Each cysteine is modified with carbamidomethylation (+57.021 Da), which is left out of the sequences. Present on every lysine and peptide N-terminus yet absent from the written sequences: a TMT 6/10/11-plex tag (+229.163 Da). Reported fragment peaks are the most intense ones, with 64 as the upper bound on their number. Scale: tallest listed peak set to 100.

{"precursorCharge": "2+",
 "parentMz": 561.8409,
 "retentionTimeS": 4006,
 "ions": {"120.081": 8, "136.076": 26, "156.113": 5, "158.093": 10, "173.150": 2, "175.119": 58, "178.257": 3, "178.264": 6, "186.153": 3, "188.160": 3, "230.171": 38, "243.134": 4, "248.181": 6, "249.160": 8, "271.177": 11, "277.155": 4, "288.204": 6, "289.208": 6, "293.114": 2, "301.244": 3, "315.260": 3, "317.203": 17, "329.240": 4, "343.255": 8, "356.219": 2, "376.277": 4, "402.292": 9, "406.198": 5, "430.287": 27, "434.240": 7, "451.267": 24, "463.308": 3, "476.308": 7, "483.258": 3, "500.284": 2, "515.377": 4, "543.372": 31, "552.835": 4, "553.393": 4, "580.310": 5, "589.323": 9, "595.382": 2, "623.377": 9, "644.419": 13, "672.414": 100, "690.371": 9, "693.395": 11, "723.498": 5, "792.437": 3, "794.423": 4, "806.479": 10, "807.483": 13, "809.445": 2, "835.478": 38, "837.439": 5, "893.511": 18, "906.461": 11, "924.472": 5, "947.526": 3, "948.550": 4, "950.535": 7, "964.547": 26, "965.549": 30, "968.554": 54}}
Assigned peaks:
175.119	y1 +R
288.204	y2 +L
451.267	y3 +Y
580.310	y4 +E
693.395	y5 +L
806.479	y6 +I
317.203	b1 +S
430.287	b2 +I
543.372	b3 +L
672.414	b4 +E
835.478	b5 +Y
158.093	y1-NH3
271.177	y2-NH3
434.240	y3-NH3
289.208	a1
402.292	a2
515.377	a3
644.419	a4
807.483	a5
552.835	prec-H2O++
243.134	int. LE
249.160	int. YL-CO
277.155	int. YL
293.114	int. EY
356.219	int. ILE
406.198	int. LEY
136.076	imm. Y
230.171	cleaved tag
Rank 1: SILEYLR, 0.95
Modifications: only the fixed ones
Molecular formula: C49[13C]4H88N11[15N]O14
Precursor error: +2.2 ppm
Backbone bonds with an ion: 6 of 6
Order not shown by the fragments: none

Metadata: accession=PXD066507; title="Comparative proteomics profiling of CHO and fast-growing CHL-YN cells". Taxonomy: Cricetulus griseus. Protein cleavage by trypsin. Recorded with HCD fragmentation (instrument: Orbitrap Fusion Lumos).